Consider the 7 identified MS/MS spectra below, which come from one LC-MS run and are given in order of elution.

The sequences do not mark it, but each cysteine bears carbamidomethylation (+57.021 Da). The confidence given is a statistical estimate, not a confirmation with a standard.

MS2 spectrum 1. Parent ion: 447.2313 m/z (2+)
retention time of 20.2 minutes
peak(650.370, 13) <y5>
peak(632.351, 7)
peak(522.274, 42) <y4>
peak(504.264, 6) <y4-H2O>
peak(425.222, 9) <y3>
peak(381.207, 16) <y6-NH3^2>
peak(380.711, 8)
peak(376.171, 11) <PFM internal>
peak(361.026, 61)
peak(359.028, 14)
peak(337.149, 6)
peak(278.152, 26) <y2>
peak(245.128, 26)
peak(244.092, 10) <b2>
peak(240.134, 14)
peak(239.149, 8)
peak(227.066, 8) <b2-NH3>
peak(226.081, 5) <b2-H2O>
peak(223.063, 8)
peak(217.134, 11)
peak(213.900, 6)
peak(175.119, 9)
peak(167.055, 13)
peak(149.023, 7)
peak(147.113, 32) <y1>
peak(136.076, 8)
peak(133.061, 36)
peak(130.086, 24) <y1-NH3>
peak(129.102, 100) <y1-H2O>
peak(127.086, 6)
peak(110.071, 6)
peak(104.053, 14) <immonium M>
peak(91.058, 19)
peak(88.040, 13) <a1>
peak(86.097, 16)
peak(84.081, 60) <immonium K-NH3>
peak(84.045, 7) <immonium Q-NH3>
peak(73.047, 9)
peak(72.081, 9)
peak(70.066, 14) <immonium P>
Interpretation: DQKPFMK
Est. probability: 99%
Alternative assignments: none close

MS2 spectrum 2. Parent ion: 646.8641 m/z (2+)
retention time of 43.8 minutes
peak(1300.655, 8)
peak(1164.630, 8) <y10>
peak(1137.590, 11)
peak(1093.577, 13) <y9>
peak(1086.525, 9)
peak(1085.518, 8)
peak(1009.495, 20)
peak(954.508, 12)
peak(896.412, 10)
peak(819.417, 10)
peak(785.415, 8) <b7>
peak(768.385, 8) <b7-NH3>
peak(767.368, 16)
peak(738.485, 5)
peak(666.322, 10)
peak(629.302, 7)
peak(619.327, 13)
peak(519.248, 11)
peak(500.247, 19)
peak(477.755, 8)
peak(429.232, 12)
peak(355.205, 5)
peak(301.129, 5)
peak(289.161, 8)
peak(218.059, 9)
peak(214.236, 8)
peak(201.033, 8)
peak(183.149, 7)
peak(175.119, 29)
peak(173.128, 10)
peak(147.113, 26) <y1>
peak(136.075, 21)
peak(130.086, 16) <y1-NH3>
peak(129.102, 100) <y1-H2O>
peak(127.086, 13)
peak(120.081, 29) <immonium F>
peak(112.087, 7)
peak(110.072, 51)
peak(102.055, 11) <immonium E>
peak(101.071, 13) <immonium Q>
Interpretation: KANTLEQFTLK
Est. probability: 90%
Alternative assignments: none close

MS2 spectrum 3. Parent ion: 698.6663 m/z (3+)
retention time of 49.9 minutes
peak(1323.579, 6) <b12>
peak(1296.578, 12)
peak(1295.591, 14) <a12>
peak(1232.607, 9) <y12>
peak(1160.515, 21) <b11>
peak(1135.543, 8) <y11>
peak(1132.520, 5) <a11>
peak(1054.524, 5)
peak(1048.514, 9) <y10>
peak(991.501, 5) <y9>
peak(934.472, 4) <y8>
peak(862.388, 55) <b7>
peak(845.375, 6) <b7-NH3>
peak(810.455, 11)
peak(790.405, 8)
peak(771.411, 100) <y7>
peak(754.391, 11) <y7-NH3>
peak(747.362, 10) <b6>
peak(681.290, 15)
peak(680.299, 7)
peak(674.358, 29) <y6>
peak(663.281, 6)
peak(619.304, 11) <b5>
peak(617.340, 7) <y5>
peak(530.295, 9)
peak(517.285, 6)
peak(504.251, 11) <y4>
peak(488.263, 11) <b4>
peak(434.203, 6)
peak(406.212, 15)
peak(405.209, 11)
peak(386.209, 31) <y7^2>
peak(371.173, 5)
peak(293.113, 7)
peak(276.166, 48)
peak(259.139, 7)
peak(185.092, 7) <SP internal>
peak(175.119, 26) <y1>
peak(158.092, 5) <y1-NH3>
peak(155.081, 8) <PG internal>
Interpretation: RSPFMQDPSGGYPGLNQSR
Est. probability: 99%
Alternative assignments: none close

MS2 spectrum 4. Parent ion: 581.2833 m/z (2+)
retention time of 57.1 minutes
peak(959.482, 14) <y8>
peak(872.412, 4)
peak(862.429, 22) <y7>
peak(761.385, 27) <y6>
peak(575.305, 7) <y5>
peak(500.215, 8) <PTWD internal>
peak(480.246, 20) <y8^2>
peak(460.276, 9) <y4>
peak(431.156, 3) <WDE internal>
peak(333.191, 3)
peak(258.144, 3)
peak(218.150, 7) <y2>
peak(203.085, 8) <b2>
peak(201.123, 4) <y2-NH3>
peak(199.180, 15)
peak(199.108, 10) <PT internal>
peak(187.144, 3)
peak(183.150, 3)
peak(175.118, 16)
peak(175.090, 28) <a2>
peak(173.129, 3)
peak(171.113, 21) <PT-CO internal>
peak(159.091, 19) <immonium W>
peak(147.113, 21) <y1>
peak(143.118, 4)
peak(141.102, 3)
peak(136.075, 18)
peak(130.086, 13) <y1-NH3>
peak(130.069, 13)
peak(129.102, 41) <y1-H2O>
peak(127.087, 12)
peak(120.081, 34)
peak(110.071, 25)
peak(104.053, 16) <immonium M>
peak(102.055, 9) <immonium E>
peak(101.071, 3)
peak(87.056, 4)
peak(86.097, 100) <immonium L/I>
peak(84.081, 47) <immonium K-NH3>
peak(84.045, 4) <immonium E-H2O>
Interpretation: MAPTWDELAK
Est. probability: 99%
Alternative assignments: none close

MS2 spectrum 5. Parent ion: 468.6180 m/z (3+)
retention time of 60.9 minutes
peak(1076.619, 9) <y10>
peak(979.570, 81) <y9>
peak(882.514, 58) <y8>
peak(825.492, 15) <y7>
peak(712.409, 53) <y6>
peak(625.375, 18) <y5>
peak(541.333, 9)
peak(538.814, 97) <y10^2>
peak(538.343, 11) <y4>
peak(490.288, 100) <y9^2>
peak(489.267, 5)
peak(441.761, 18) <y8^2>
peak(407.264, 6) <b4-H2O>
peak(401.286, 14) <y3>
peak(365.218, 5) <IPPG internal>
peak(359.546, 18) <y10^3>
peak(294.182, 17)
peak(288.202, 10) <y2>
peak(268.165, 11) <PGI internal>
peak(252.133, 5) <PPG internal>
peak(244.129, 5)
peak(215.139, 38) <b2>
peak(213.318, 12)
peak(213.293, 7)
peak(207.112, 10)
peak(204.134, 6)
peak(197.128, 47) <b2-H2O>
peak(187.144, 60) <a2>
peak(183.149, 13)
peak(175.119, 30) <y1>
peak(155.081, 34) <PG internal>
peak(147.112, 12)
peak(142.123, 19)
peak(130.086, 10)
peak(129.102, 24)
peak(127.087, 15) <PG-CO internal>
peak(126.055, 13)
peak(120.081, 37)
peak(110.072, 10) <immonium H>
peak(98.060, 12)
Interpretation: ITIPPGISSHILR
Est. probability: 99%
Alternative assignments: none close

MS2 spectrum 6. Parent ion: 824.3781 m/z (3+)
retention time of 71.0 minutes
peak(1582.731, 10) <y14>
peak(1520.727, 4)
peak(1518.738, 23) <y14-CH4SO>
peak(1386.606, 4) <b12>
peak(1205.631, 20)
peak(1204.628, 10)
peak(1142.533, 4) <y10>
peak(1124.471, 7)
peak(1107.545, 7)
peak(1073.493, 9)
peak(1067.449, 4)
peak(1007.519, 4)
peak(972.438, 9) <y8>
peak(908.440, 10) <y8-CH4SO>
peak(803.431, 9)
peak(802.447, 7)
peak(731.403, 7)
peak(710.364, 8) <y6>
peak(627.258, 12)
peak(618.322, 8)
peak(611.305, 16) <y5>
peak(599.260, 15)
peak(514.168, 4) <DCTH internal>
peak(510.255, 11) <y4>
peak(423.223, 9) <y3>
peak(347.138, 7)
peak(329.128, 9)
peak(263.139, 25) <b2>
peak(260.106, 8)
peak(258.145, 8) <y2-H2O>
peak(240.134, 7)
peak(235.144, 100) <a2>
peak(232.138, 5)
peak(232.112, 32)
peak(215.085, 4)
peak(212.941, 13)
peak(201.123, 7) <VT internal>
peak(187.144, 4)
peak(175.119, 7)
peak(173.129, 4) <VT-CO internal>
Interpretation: YVLDCTHPVEDGIM[Oxidation]DVTSFEK
Est. probability: 90%
Alternative assignments: none close
Further peaks fit a co-eluting peptide: CVSIFTDKANQPTGFALGSIEGR/3 at m/z 823.41, with y1 175.119, b2 260.106, b3 347.138, y6 618.322, y7 731.403, y8 802.447, y12 1204.628

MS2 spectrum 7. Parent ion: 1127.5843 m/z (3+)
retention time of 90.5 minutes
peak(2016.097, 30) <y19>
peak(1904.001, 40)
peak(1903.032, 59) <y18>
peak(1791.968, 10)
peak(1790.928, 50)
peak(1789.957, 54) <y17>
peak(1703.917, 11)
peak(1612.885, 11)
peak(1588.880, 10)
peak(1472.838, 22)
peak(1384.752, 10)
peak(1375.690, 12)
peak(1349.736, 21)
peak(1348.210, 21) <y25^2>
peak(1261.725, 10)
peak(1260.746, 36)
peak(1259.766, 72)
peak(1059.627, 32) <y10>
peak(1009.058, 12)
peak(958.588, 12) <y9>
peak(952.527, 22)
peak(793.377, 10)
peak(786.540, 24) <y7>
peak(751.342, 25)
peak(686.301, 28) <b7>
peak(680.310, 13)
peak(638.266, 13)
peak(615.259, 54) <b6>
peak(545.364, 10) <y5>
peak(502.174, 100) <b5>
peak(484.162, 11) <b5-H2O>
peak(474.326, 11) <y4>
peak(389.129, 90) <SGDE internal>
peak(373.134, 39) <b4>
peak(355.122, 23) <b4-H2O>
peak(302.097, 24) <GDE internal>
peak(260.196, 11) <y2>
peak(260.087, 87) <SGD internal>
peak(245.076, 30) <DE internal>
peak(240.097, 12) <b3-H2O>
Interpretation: [Acetyl]-ASGDELACTYAALILSDDNVSITGDKIATILK
Est. probability: 90%
Alternative assignments: none close

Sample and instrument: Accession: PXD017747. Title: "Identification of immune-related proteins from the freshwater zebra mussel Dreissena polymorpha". Source species: Dreissena polymorpha. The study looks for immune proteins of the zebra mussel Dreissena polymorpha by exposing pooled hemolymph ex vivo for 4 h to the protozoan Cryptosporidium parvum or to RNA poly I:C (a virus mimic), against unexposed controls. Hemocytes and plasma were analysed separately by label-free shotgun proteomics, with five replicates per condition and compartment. Proteolysis was carried out with trypsin. Acquisition instrument: Q Exactive HF.